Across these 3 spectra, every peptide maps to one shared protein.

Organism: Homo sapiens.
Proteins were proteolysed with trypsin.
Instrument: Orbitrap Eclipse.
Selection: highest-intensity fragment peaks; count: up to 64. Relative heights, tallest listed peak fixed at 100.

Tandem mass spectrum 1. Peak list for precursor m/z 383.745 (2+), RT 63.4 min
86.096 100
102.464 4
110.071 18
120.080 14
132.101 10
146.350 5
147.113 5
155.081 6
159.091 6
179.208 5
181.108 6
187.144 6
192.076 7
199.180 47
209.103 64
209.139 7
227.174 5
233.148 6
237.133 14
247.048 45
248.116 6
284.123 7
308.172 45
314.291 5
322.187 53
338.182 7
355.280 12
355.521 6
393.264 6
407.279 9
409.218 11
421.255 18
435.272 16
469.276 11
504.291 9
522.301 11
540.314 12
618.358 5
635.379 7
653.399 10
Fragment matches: y1 132.101; y2 233.148; y4 469.276; y5 540.314; y6 653.399; b2 227.174; b4 435.272; b6 635.379; y5-H2O 522.301; a2 199.180; AHV internal 308.172; LAH internal 322.187; HVT internal 338.182; AHVT internal 409.218; LAHV internal 421.255; imm L/I 86.096; imm H 110.071
Candidate: LLAHVTL, 99%

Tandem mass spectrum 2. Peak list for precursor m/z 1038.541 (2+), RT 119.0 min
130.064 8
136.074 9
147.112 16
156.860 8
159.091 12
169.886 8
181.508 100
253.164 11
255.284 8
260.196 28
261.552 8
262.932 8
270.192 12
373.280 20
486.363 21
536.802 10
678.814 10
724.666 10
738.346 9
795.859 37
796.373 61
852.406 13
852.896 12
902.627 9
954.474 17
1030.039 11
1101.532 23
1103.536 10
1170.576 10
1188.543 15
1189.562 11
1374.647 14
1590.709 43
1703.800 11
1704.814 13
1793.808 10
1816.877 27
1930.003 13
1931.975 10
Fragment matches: y1 147.112; y2 260.196; y3 373.280; y4 486.363; b2 270.192; b9 954.474; b10 1101.532; b11 1188.543; b12 1374.647; b13^2+ 738.346; b14 1590.709; b14^2+ 795.859; b15 1703.800; b15^2+ 852.406; b16 1816.877; b2-NH3 253.164; b12-H2O^2+ 678.814; prec-NH3^2+ 1030.039; imm W 159.091; b15 isotope 1704.814
Candidate: IRPEGQDSAFSWTDLLLK, 99%

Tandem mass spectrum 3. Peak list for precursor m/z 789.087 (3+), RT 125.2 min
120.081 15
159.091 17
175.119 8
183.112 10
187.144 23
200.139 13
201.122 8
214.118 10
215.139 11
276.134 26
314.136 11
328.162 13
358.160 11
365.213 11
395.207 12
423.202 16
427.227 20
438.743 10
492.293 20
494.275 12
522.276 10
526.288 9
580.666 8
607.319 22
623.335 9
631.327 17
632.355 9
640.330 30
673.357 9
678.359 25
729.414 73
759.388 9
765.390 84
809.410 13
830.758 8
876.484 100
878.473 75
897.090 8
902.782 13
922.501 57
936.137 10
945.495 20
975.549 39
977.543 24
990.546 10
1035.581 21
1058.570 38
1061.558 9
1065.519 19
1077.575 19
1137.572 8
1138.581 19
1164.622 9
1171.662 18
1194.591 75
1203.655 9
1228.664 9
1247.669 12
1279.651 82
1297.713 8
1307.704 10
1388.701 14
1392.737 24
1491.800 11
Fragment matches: y1 175.119; y4 492.293; y5 607.319; y6 678.359; y7 765.390; y8 878.473; y9 977.543; y10 1137.572; y11 1194.591; b2 214.118; b3 328.162; b4 427.227; b9 945.495; b10 1058.570; b11 1171.662; b12 1228.664; b13 1388.701; y14-NH3^2+ 759.388; PHLGNI internal 632.355; imm F 120.081
Candidate: VNNVPHLGNIIGC[Carbamidomethyl]VLSADVFAR, 99%

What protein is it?
Methionine--tRNA ligase, cytoplasmic (MARS1, P56192).

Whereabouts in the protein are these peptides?
VNNVPHLGNIIGCVLSADVFAR (275-296), IRPEGQDSAFSWTDLLLK (624-641), LLAHVTL (681-687).

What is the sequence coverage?
47 of 900 amino acid residues (5%).